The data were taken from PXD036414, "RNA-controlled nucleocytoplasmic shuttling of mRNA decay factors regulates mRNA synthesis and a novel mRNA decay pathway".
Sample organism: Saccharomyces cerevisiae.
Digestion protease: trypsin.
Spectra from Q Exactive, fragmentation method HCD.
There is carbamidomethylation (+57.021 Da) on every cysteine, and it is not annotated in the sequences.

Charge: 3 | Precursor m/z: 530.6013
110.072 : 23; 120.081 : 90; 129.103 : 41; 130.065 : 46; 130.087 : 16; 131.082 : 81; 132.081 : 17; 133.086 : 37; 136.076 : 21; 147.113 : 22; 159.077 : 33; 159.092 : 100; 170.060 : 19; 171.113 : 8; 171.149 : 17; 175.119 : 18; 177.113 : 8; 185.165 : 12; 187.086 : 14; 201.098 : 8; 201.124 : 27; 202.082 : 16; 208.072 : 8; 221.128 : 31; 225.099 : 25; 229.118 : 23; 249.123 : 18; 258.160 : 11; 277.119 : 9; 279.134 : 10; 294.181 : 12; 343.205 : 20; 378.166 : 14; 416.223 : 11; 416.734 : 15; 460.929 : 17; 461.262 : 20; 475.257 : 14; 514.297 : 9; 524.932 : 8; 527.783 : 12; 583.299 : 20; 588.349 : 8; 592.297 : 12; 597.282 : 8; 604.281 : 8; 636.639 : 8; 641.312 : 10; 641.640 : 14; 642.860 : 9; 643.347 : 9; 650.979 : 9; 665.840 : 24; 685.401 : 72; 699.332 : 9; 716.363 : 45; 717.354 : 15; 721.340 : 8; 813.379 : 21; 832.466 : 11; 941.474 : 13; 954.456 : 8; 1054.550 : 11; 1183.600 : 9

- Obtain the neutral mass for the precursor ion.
  Applying (m/z − 1.00728) × 3 yields 1588.782 Da.

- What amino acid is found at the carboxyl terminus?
  Lysine, symbol K.

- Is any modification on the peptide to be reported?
  No reportable modification.

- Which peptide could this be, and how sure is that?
  SATFELKNEEFFK
Certainty: 99%

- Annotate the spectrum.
  120.081 [immonium F]; 129.103 [y(1)-H2O]; 130.087 [y(1)-NH3]; 131.082 [a(2)]; 147.113 [y(1)]; 159.077 [b(2)]; 221.128 [y(3)^2]; 294.181 [y(2)]; 378.166 [internal TFE]; 527.783 [y(8)^2]; 583.299 [y(9)-H2O^2]; 665.840 [y(10)^2]; 699.332 [y(5)]; 716.363 [y(11)^2]; 813.379 [y(6)]; 941.474 [y(7)]; 1054.550 [y(8)]; 1183.600 [y(9)]

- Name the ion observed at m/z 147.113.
  The peak at m/z 147.113 comes from y(1), that is, the last residue (K), charge 1+.

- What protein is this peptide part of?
  Alanine/arginine aminopeptidase (AAP1, P37898), residues 507 to 519.

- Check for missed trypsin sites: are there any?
  1 skipped, after K7.